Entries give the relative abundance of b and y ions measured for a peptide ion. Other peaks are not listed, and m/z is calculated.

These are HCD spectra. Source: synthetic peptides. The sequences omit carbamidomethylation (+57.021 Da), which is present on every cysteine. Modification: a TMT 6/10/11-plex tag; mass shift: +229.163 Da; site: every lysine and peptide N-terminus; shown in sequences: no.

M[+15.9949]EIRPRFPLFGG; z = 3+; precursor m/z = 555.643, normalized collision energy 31
1) 890.488 = 50 "y8"
2) 644.862 = 30 "y11(2+)"
3) 580.340 = 999 "y10(2+)"
4) 514.797 = 20 "b6(2+)"
5) 506.248 = 190 "b2"
6) 388.220 = 50 "b4(2+)"
7) 280.129 = 60 "y3"
8) 133.061 = 60 "y2"

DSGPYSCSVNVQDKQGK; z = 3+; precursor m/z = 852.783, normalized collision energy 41
1) 1296.573 = 30 "b10"
2) 1083.461 = 90 "b8"
3) 1033.641 = 30 "y5"
4) 996.429 = 50 "b7"
5) 918.614 = 60 "y4"
6) 836.399 = 170 "b6"
7) 749.367 = 300 "b5"
8) 586.303 = 160 "b4"
9) 561.356 = 160 "y3"
10) 489.251 = 999 "b3"
11) 459.810 = 60 "y4(2+)"
12) 433.297 = 270 "y2"
13) 432.229 = 380 "b2"
14) 376.276 = 190 "y1"
15) 345.197 = 749 "b1"

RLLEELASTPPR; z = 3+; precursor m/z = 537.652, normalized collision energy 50
1) 1112.595 = 10 "y10"
2) 1054.646 = 30 "b7"
3) 999.511 = 30 "y9"
4) 983.609 = 80 "b6"
5) 870.525 = 360 "b5"
6) 741.482 = 220 "b4"
7) 628.341 = 270 "y6"
8) 612.439 = 90 "b3"
9) 571.343 = 50 "b8(2+)"
10) 557.304 = 260 "y5"
11) 527.827 = 220 "b7(2+)"
12) 499.355 = 60 "b2"
13) 492.308 = 350 "b6(2+)"
14) 470.272 = 100 "y4"
15) 435.766 = 999 "b5(2+)"
16) 386.271 = 200 "b1"
17) 371.245 = 480 "b4(2+)"
18) 306.723 = 100 "b3(2+)"
19) 272.172 = 280 "y2"
20) 250.181 = 100 "b2(2+)"
21) 193.639 = 460 "b1(2+)"
22) 175.119 = 739 "y1"

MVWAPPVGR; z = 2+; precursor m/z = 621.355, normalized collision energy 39
1) 881.499 = 290 "y8"
2) 782.431 = 330 "y7"
3) 717.396 = 999 "b4"
4) 646.358 = 709 "b3"
5) 596.352 = 310 "y6"
6) 525.314 = 769 "y5"
7) 460.279 = 929 "b2"
8) 428.262 = 150 "y4"
9) 361.211 = 999 "b1"
10) 331.209 = 30 "y3"
11) 232.140 = 180 "y2"
12) 175.119 = 629 "y1"

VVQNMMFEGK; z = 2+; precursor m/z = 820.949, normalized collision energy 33
1) 1312.659 = 190 "y9"
2) 1265.622 = 20 "b9"
3) 1213.591 = 150 "y8"
4) 1208.600 = 110 "b8"
5) 1085.532 = 180 "y7"
6) 1079.558 = 100 "b7"
7) 971.489 = 140 "y6"
8) 932.490 = 180 "b6"
9) 840.449 = 280 "y5"
10) 801.449 = 270 "b5"
11) 709.408 = 320 "y4"
12) 670.409 = 300 "b4"
13) 562.340 = 280 "y3"
14) 556.366 = 330 "b3"
15) 433.297 = 699 "y2"
16) 428.307 = 559 "b2"
17) 376.276 = 220 "y1"
18) 329.239 = 999 "b1"

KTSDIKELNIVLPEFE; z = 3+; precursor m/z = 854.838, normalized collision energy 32
1) 1134.693 = 54 "b14(2+)"
2) 1021.645 = 684 "b12(2+)"
3) 965.103 = 999 "b11(2+)"
4) 915.569 = 597 "b10(2+)"
5) 890.535 = 65 "b4"
6) 859.027 = 554 "b9(2+)"
7) 802.005 = 76 "b8(2+)"
8) 745.463 = 98 "b7(2+)"
9) 680.942 = 43 "b6(2+)"
10) 634.308 = 109 "y5"
11) 587.428 = 33 "b1"
12) 521.224 = 695 "y4"
13) 445.771 = 76 "b4(2+)"
14) 424.171 = 33 "y3"
15) 295.129 = 500 "y2"
16) 148.060 = 98 "y1"

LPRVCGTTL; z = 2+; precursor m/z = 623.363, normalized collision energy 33
1) 1013.576 = 60 "b7"
2) 903.472 = 919 "y8"
3) 855.507 = 20 "b5"
4) 695.477 = 20 "b4"
5) 596.408 = 40 "b3"
6) 557.816 = 659 "b8(2+)"
7) 551.249 = 40 "y5"
8) 507.292 = 220 "b7(2+)"
9) 456.768 = 70 "b6(2+)"
10) 428.257 = 110 "b5(2+)"
11) 348.242 = 60 "b4(2+)"
12) 343.254 = 999 "b1"
13) 334.197 = 40 "y3"
14) 233.150 = 450 "y2"
15) 132.102 = 110 "y1"

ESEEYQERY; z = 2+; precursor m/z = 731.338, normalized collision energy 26
1) 1124.495 = 789 "b7"
2) 1103.464 = 649 "y8"
3) 1016.432 = 110 "y7"
4) 995.452 = 450 "b6"
5) 887.389 = 440 "y6"
6) 867.393 = 579 "b5"
7) 758.347 = 490 "y5"
8) 704.330 = 839 "b4"
9) 640.801 = 999 "b8(2+)"
10) 595.283 = 110 "y4"
11) 575.287 = 320 "b3"
12) 446.245 = 90 "b2"
13) 359.213 = 280 "b1"
14) 338.182 = 400 "y2"